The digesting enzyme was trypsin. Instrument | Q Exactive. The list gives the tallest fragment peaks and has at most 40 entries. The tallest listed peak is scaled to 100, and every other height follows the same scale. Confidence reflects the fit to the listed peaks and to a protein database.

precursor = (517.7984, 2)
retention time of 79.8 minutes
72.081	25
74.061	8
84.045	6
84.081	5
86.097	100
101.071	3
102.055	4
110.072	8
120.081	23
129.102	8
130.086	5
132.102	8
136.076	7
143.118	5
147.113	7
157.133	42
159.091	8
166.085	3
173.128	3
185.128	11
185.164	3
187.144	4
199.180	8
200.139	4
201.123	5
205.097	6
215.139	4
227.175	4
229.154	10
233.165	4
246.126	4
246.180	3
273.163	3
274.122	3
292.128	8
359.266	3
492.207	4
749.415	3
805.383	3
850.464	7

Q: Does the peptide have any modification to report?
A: No.

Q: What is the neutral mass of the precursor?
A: 1033.582 Da = 2 × (m/z − 1.00728).

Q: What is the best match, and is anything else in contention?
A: AITGDFALVK (confidence 99%)

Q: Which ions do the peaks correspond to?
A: 147.113 [y1] | 246.180 [y2] | 359.266 [y3] | 749.415 [y7] | 850.464 [y8] | 185.128 [b2] | 129.102 [y1-H2O] | 130.086 [y1-NH3] | 229.154 [y2-NH3] | 157.133 [a2] | 187.144 [int(IT-CO)] | 215.139 [int(IT)] | 72.081 [imm(V)] | 74.061 [imm(T)] | 84.081 [imm(K-NH3)] | 86.097 [imm(L/I)] | 120.081 [imm(F)]

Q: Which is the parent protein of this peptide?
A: Succinyl-CoA:3-ketoacid-coenzyme A transferase (oxct1b, Q08CC2), residues 210 to 219; number of other genes with the same peptide: 1.